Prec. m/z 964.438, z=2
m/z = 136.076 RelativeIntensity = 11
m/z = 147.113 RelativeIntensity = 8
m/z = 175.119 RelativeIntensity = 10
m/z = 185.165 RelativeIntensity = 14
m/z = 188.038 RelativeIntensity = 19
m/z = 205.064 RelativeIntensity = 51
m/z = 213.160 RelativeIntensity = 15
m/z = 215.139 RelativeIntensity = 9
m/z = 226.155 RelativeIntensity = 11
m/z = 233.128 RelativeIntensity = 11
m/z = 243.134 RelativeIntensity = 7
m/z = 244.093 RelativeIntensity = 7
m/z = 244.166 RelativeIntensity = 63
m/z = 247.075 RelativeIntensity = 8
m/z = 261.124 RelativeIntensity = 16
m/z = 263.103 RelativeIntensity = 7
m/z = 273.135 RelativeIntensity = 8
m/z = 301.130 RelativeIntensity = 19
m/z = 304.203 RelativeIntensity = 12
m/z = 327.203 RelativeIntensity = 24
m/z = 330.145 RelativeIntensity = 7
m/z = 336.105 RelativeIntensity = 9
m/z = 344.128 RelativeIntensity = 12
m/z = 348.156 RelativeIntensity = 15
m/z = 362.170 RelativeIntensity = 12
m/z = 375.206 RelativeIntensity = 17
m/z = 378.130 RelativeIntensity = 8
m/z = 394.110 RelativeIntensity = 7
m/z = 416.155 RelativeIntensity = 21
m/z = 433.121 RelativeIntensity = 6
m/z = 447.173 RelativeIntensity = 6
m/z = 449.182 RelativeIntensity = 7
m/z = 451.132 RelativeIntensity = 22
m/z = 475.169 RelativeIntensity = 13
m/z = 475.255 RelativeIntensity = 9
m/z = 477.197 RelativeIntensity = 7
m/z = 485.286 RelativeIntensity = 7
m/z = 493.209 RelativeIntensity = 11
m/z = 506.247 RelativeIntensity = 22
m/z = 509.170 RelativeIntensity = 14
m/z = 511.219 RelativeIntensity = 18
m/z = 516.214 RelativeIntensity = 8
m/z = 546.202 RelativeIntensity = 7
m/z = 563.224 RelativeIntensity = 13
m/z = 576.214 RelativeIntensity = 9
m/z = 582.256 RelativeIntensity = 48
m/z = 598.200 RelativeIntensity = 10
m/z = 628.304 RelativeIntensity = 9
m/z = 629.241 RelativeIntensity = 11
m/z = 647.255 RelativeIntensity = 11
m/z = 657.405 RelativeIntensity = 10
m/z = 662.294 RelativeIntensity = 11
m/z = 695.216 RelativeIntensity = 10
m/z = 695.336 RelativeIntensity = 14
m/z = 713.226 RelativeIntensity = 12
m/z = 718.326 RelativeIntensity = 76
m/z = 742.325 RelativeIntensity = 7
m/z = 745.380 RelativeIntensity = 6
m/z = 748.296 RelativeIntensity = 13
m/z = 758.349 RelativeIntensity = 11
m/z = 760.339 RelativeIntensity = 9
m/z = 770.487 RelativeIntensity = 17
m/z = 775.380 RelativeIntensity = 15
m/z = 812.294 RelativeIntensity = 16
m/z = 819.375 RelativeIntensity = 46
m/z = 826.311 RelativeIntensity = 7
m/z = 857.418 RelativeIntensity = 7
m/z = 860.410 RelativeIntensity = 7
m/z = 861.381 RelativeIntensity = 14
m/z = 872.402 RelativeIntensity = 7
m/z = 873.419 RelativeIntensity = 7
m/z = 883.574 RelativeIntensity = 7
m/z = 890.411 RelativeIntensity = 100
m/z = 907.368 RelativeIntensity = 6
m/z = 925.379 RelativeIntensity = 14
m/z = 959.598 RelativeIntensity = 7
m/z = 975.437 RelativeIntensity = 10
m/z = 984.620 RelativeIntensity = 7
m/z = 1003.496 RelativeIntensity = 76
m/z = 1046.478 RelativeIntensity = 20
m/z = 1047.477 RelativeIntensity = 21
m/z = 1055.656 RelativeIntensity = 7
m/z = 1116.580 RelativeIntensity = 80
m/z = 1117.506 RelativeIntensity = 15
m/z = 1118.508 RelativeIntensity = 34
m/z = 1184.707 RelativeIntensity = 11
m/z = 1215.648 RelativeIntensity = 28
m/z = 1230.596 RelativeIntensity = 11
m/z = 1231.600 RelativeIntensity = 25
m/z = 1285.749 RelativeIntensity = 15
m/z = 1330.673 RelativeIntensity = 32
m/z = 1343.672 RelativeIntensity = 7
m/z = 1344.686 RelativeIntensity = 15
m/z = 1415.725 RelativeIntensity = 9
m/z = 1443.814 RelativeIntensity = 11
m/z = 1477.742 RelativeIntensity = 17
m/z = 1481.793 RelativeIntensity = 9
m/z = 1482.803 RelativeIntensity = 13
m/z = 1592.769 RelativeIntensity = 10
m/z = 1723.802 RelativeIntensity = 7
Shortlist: {"GM[Oxidation]MDFDVLIATPDMMPK": "near certain, 99%"}
Calculated mass: 1926.8600 Da
Cleavages seen: 14 of 16
From protein: Large ribosomal subunit protein uL1 (rplA, P36236)
Neutral mass: 1926.861 Da
Residues the ladder does not order: G1-M2, P12-D13
Fragment annotation:
- 147.113: y1
- 185.165: VL-CO internal
- 205.064: b2
- 213.160: VL internal
- 226.155: y2-H2O
- 244.166: y2
- 247.075: MD internal
- 263.103: DF internal
- 336.105: b3
- 344.128: PDM internal
- 362.170: FDV internal
- 375.206: y3
- 378.130: DFD internal
- 394.110: M[Oxidation]MD internal
- 433.121: b4-H2O
- 451.132: b4
- 475.169: PDMM internal
- 475.255: FDVL internal
- 477.197: DFDV internal
- 506.247: y4
- 509.170: MDFD internal
- 598.200: b5
- 695.216: b6-H2O
- 713.226: b6
- 718.326: y6
- 748.296: b7-CH4SO
- 812.294: b7
- 819.375: y7
- 861.381: b8-CH4SO
- 872.402: y8-H2O
- 890.411: y8
- 907.368: b8-H2O
- 925.379: b8
- 1003.496: y9
- 1116.580: y10
- 1215.648: y11
- 1330.673: y12
- 1477.742: y13
- 1592.769: y14
- 1723.802: y15

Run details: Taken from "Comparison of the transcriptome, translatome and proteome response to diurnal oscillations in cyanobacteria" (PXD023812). Species sampled: Synechocystis sp. PCC 6803 substr. GT-I. The study asks why oscillating transcription under day-night cycles does not translate into oscillating protein levels in cyanobacteria. Synechocystis sp. PCC 6803 was grown in a turbidostat photobioreactor under an artificial sinusoidal day-night light regime and sampled at five diurnal time points in duplicate. The runs are the shotgun proteomics layer of a transcriptome, translatome and proteome comparison. Experimental condition: strain: PCC 6803 substrain GT-I; material: cells; medium: BG-11; setting: turbidostat photobioreactor, artificial day-night light regime, 7% CO2. The proteins underwent trypsin digestion. Fragmentation was carried out by HCD, with Q Exactive HF as the instrument.